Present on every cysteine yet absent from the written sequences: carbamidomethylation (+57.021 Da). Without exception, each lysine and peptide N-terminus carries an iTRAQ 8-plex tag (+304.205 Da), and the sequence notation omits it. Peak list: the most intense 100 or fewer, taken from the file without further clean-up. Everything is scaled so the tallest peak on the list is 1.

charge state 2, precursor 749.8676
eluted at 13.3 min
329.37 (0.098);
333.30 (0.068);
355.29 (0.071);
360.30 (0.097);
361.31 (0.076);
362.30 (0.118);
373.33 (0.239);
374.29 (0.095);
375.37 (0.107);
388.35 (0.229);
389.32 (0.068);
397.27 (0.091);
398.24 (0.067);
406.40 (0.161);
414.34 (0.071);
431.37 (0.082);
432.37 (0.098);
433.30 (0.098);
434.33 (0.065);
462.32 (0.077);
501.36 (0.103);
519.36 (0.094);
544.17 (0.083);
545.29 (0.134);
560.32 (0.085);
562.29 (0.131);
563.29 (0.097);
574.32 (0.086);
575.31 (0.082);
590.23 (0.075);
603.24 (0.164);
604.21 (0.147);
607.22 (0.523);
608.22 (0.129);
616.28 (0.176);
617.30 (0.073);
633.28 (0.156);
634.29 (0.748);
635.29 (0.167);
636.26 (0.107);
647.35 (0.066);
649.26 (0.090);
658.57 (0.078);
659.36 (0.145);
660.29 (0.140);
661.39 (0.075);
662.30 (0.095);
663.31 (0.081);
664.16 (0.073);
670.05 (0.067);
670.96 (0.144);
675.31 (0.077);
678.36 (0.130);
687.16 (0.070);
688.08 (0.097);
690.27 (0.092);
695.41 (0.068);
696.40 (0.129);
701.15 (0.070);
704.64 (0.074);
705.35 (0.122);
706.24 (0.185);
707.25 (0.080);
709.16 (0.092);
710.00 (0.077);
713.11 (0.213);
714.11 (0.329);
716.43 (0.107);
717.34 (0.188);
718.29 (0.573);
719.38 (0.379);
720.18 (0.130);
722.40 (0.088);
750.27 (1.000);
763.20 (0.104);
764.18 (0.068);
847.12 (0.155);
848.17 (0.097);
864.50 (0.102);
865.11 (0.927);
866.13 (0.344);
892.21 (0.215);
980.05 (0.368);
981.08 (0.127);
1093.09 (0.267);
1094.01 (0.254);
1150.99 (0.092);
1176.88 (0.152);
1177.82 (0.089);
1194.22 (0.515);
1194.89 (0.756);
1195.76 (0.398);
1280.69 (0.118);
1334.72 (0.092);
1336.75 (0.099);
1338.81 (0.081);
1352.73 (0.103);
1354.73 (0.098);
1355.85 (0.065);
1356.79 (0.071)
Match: TLDEEGNSSSR [0.99]
Modified residues: only the fixed ones; Elemental formula: C52[13C]7H99N18[15N]O26; Calculated mass: 1497.7214 Da; Mass error: -0.5 ppm; Intensity explained: 25%; Bond coverage: 5 of 10; Protein: Centrosomal protein of 57 kDa (Cep57, B4F7A7); Position in protein: 441-451; Measured neutral mass: 1497.721 Da
Explained peaks:
* 607.22 = y6
* 865.11 = y8
* 980.05 = y9
* 1093.09 = y10
* 634.29 = b3
* 763.20 = b4
* 892.21 = b5
* 616.28 = b3-H2O
* 608.22 = y6 M+1
* 617.30 = b3-H2O M+1
* 635.29 = b3 M+1
* 866.13 = y8 M+1
* 981.08 = y9 M+1

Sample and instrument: Sample species: Rattus rattus. Conditions of this sample: material: INS-1E insulinoma cells; strain: INS-1E. Proteolytic enzyme: trypsin. The peptide ions were fragmented by CID; the mass spectrometer was LTQ Orbitrap Velos. MS2 resolution: low (0.5 m/z tolerance).